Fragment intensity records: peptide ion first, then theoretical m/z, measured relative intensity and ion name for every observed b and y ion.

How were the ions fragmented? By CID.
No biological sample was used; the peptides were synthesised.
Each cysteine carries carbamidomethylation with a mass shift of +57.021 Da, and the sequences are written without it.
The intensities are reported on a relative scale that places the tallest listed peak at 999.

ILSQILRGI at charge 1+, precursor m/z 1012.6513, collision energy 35
442.266 110 b4
458.309 20 y4
555.350 100 b5
571.393 20 y5
668.434 30 b6
699.451 40 y6
786.483 40 y7
824.535 639 b7
881.557 290 b8
899.567 999 y8

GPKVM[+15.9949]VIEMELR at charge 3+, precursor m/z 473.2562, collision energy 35
175.119 30 y1
265.144 10 b5^2+
274.647 40 y4^2+
283.176 30 b3
288.203 70 y2
314.678 170 b6^2+
339.168 130 y5^2+
371.220 829 b7^2+
395.710 120 y6^2+
417.246 140 y3
435.741 330 b8^2+
445.244 60 y7^2+
501.262 110 b9^2+
518.762 40 y8^2+
529.280 50 b5
548.286 270 y4
565.783 90 b10^2+
568.296 60 y9^2+
622.325 30 b11^2+
628.349 320 b6
632.344 10 y10^2+
677.329 999 y5
741.433 70 b7
790.413 50 y6
870.475 20 b8

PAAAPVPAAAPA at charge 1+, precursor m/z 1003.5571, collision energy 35
311.171 50 b4
408.224 40 b5
497.272 180 y6
507.293 240 b6
604.345 40 b7
675.382 90 b8
693.393 130 y8
746.420 270 b9
764.430 90 y9
817.457 999 b10
835.467 30 y10
914.509 90 b11

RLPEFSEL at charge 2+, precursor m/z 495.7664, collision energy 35
261.145 90 y2
270.192 170 b2
322.182 20 b5^2+
348.177 180 y3
365.698 60 b6^2+
367.245 20 b3
430.219 609 b7^2+
643.356 450 b5
721.340 160 y6
730.388 330 b6
859.431 999 b7

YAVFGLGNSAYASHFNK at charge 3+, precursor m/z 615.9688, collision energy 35
235.108 160 b2
334.176 110 b3
481.245 40 b4
538.266 50 b5
569.767 40 y10^2+
598.278 130 y11^2+
651.350 50 b6
654.820 90 y12^2+
683.331 539 y13^2+
756.865 999 y14^2+
806.399 939 y15^2+
841.918 90 y16^2+
866.416 40 y7